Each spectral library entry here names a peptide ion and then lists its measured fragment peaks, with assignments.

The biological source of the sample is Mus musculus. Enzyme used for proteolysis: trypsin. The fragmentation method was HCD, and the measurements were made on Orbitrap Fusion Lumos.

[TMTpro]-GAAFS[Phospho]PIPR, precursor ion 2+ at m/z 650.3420
110.07(640)
120.08(1035) F immonium
136.06(221)
136.08(249)
175.12(862) y1
178.37(552)
209.65(237)
212.14(236)
230.17(1271)
233.18(457)
254.16(229) y2-H2O
255.14(2479) y2-NH3
272.17(3469) y2
305.21(1221) whole tag
323.23(210)
328.71(562)
362.24(310) b1
388.29(582)
392.25(606)
393.25(632)
395.23(1066)
405.28(286) a2
409.23(558)
433.27(1251) b2
451.32(845)
481.24(353)
482.31(3542) y4
493.31(514)
503.30(373)
504.31(955) b3
520.30(568)
521.31(1606)
551.33(278) y5-H3PO4
589.33(262)
592.35(261)
600.85(555)
601.35(10000) precursor-H3PO4²⁺
610.36(2717)
622.36(2496)
623.38(212)
720.40(2220) b5-H3PO4
738.41(403)
739.40(257)
769.44(226) y7-H3PO4
785.45(244)
810.43(406)
817.45(697) b6-H3PO4
897.49(240)
902.54(450)
930.54(622) b7-H3PO4
972.54(378)
1023.54(214)
1024.54(253)
1027.55(261)
1028.56(269)
1029.56(342)
1040.56(739)
1041.56(2462)
1044.58(1572)
1045.58(2905)
1059.57(476)
1062.59(308)
1063.59(600)
1073.57(259)
Estimated confidence: secure

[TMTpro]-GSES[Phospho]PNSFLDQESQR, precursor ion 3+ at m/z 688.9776
110.07(1224)
120.08(3798) F immonium
136.08(1187)
169.13(913)
175.12(2281) y1
178.37(2443)
199.11(1480)
207.11(1094)
212.10(841)
227.10(1043)
230.17(3093)
233.18(1285)
250.12(1025)
305.21(5604) whole tag
349.69(2646)
358.70(10000)
362.24(1699) b1
364.15(1028)
372.70(1525)
388.29(3814)
390.21(2769) y3
401.21(1151)
403.73(2065)
404.28(1058)
407.21(1178)
414.21(3120)
418.30(1047)
420.24(1311)
420.71(854)
429.72(3958)
438.22(1279) y7²⁺
449.27(3607) b2
450.72(1287)
451.32(3795)
455.22(962)
460.73(2179)
464.23(4252)
473.23(2001)
491.28(1515)
515.25(1481)
516.24(1870)
519.25(1704) y4
524.26(2274)
533.33(874)
578.31(1393) b3
580.36(2312)
620.32(1093)
624.41(1130)
630.28(1658) y5-NH3
647.31(3912) y5
647.34(1783) b4-H3PO4
674.93(922)
709.40(1921)
721.37(840)
762.34(8297) y6
790.39(2118)
806.46(5109)
875.42(7448) y7
921.43(1188)
927.45(918)
1022.49(2775) y8
1025.42(1039) b7-H2O
1049.49(949)
1109.52(2286) y9
Estimated confidence: secure

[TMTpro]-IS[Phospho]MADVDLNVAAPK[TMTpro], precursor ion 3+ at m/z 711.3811
120.08(409)
178.37(298)
186.12(352) internal NV-CO
187.11(342) internal DV-CO
201.12(671) internal DL-CO
214.12(350) internal NV
215.10(723) internal DV
228.13(514) internal LN
229.12(554) internal DL
230.17(556)
233.18(272)
274.69(1263) y2²⁺
285.16(225) internal NVA
295.69(298)
305.21(688) whole tag
309.68(288)
330.13(637) internal DVD
343.16(565) internal DLN
345.20(227)
388.29(543)
390.30(190) a1
401.17(212) internal ADVD
402.21(184)
402.72(2357)
418.30(910) b1
429.25(230)
438.25(250)
442.23(310) internal VDLN
451.32(2260) y1
452.25(485)
487.32(442) b2-H3PO4
501.24(238)
509.76(1396)
547.37(693)
548.37(10000) y2
597.34(439)
618.36(1181) b3-H3PO4
619.41(1737) y3
647.86(556)
661.86(511)
662.32(515)
672.86(838)
689.40(1192) b4-H3PO4
690.45(2250) y4
716.34(329) b3
721.85(778)
743.40(274)
787.37(964) b4
804.42(2932) b5-H3PO4
875.50(191)
901.40(212)
902.40(2720) b5
903.49(985) b6-H3PO4
1001.47(1051) b6
1017.51(217)
1018.52(2500) b7-H3PO4
1115.49(193)
1116.49(3315) b7
1131.60(451) b8-H3PO4
1140.59(250)
1168.59(258)
1229.58(295) b8
1245.64(574) b9-H3PO4
1343.62(298) b9
Estimated confidence: secure